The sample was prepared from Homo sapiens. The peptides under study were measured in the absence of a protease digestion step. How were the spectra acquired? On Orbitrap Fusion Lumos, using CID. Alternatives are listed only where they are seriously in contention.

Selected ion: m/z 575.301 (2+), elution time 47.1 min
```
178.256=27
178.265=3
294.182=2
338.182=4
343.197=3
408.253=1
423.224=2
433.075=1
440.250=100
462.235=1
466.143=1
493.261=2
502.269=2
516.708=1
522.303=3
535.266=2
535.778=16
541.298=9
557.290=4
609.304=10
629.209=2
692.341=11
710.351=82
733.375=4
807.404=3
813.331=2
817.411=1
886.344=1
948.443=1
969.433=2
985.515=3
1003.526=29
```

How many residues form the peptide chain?
10 residues long.

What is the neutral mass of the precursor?
M = (m/z − 1.00728) × 2 = 1148.587 Da.

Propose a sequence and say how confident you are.
FGKEFTPPVQ
Assignment confidence: high
Other possibilities: none close

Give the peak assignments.
343.197 is y3; 440.250 is y4; 541.298 is y5; 817.411 is y7; 462.235 is b4; 609.304 is b5; 710.351 is b6; 807.404 is b7; 1003.526 is b9; 502.269 is b9 2+; 423.224 is y4-NH3; 692.341 is b6-H2O; 985.515 is b9-H2O; 493.261 is b9-H2O 2+; 294.182 is internal PPV